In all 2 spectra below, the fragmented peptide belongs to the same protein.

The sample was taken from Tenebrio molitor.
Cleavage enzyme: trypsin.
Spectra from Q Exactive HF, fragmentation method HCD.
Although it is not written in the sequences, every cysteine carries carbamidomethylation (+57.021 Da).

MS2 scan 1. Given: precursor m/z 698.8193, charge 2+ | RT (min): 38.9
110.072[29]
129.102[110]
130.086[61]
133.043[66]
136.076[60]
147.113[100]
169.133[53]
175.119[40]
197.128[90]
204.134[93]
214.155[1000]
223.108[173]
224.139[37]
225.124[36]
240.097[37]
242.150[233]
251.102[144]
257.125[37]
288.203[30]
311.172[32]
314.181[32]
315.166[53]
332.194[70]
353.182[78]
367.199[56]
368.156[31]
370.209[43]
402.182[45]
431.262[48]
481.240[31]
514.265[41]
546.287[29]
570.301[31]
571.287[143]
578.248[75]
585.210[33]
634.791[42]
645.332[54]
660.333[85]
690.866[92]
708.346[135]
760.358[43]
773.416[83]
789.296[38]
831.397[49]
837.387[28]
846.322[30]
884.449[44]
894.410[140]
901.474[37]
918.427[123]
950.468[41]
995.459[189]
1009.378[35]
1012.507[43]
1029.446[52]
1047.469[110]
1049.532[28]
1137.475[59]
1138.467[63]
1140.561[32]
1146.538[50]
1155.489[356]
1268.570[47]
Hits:
1. SYVESADNNEIR	99%
Annotation:
m/z 136.076: immonium Y
m/z 175.119: y(1)
m/z 223.108: a(2)
m/z 251.102: b(2)
m/z 288.203: y(2)
m/z 514.265: y(4)-NH3
m/z 645.332: y(5)
m/z 760.358: y(6)
m/z 831.397: y(7)
m/z 918.427: y(8)
m/z 1047.469: y(9)
m/z 1146.538: y(10)

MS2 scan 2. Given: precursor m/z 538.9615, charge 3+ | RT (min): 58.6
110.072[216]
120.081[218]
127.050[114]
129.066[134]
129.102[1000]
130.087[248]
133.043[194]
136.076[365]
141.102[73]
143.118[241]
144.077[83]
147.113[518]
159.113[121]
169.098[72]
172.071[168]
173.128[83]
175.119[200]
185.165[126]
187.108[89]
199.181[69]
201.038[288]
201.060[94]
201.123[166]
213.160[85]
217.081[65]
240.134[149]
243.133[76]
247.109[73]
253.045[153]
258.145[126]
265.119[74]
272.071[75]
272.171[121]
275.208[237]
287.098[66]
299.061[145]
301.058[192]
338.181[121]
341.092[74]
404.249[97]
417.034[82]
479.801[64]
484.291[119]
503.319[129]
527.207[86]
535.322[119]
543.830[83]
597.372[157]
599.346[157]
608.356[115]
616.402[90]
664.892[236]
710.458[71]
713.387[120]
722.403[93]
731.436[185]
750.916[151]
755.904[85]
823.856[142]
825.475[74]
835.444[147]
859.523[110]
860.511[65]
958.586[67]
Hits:
1. NGDLEQVKDIVEKK	99%
Annotation:
m/z 129.102: y(1)-H2O
m/z 130.087: y(1)-NH3
m/z 144.077: a(2)
m/z 147.113: y(1)
m/z 172.071: b(2)
m/z 275.208: y(2)
m/z 287.098: b(3)
m/z 404.249: y(3)
m/z 479.801: y(8)++
m/z 503.319: y(4)
m/z 535.322: y(9)-NH3++
m/z 543.830: y(9)++
m/z 599.346: y(10)-H2O++
m/z 608.356: y(10)++
m/z 616.402: y(5)
m/z 664.892: y(11)++
m/z 722.403: y(12)++
m/z 731.436: y(6)
m/z 750.916: y(13)++
m/z 859.523: y(7)
m/z 958.586: y(8)

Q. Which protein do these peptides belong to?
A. Myotrophin (GEV33_012037, A0A8J6L9C2).

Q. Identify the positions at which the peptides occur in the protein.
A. NGDLEQVKDIVEKK (10-23), SYVESADNNEIR (101-112).

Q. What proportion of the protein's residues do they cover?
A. They cover 22% of the protein, 26 of its 116 residues.